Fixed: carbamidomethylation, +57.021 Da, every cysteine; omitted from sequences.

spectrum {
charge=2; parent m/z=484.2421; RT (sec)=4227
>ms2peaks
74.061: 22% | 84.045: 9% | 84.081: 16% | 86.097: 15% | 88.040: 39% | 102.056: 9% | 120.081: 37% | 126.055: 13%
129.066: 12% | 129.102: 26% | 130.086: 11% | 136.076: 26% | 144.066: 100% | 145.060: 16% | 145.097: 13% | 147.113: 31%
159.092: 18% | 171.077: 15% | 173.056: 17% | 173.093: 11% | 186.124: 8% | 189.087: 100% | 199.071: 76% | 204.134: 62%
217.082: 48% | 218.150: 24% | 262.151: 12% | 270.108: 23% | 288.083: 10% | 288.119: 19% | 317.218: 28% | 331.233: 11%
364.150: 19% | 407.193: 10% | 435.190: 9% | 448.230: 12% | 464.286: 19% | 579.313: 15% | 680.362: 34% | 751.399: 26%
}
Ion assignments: 74.06 imm. T | 84.08 imm. K-NH3 | 86.10 imm. L/I | 88.04 a1 | 120.08 imm. F | 129.10 y1-H2O | 130.09 y1-NH3 | 145.10 TA-CO internal | 147.11 y1 | 173.09 TA internal | 186.12 y2-H2O | 189.09 a2 | 199.07 b2-H2O | 204.13 y2 | 217.08 b2 | 270.11 b3-H2O | 288.12 b3 | 317.22 y3 | 364.15 TDF internal | 435.19 ATDF internal | 464.29 y4 | 579.31 y5 | 680.36 y6 | 751.40 y7
Putative IDs:
#1 DTATDFLGK (99%)
Formula: C42H66N10O16
Matched intensity: 69%
Organism: Glycine max
Precursor neutral mass: 966.470 Da
Stretches of unproven order: D1-T2

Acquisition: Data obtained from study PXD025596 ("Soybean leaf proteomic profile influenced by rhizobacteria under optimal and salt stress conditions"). Organism(s): Glycine max. The sample: material: leaf; setting: growth chamber, vermiculite; time: 28 days after planting. Proteins were digested with trypsin. Measured on Q Exactive HF.